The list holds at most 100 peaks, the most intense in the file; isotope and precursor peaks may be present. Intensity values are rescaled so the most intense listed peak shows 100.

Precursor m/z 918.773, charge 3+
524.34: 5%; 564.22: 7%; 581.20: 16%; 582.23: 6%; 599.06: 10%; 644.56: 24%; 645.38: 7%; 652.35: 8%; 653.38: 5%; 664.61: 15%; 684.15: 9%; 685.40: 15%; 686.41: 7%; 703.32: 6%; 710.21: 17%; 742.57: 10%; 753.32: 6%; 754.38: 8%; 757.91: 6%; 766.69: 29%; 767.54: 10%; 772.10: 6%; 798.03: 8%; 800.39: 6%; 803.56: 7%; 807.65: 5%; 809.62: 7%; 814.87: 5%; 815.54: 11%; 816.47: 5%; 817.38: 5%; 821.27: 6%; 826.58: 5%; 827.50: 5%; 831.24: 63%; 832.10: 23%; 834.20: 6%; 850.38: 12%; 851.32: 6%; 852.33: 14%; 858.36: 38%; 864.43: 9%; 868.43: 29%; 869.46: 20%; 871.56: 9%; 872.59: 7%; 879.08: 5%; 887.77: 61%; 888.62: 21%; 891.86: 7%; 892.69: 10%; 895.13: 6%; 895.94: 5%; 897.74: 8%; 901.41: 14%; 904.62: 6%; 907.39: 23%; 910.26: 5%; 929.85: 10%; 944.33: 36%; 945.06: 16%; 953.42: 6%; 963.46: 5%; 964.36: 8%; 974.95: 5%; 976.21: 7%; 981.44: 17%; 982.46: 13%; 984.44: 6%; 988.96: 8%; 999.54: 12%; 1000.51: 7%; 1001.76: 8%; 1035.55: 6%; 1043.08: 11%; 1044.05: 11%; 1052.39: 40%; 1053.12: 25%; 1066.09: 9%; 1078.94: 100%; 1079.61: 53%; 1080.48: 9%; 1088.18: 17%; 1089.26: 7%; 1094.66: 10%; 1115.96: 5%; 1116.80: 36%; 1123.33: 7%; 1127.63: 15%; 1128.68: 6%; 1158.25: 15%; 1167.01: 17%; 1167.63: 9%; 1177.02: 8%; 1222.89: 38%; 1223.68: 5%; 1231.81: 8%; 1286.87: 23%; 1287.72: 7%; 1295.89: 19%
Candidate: (tmt)-QVEVDAQQC(cam)MLEILDTAGTEQF, probability 90%
Calculated monoisotopic mass: 2753.3091 Da | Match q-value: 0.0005 | Neutral mass: 2753.297 Da | Residues whose order the peaks leave open: Q1-V4, C9-L11, T19-F22
Annotation: 831.24: b12 2+; 887.77: b13 2+; 1052.39: b16 2+; 944.33: b14 2+; 868.43: y8; 766.69: b11 2+; 869.46: y8 M+1; 981.44: y9; 581.20: y5; 685.40: b4; 1127.63: b8; 982.46: y9 M+1; 999.54: b7; 850.38: y8-H2O; 1094.66: y10; 871.56: b6; 652.35: y6; 1001.76: b15 2+; 686.41: b4 M+1; 1000.51: b7 M+1; 800.39: b5; 1128.68: b8 M+1; 582.23: y5 M+1; 753.32: y7; 963.46: y9-H2O; 524.34: y4

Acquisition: The sample under study is from Rattus norvegicus. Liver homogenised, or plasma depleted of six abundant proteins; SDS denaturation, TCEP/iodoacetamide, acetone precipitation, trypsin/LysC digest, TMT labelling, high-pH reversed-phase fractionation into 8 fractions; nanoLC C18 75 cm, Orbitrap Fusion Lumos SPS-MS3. Sample details: strain: Han Wistar (RjHan:WI); time: 12 weeks on diet; diet: CDAA and CSAA animals mixed in one TMT plex. The protein sample was treated with trypsin for digestion. Note that the data were acquired on Orbitrap Fusion Lumos with CID fragmentation. Expect fragment mass errors of up to 0.5 m/z.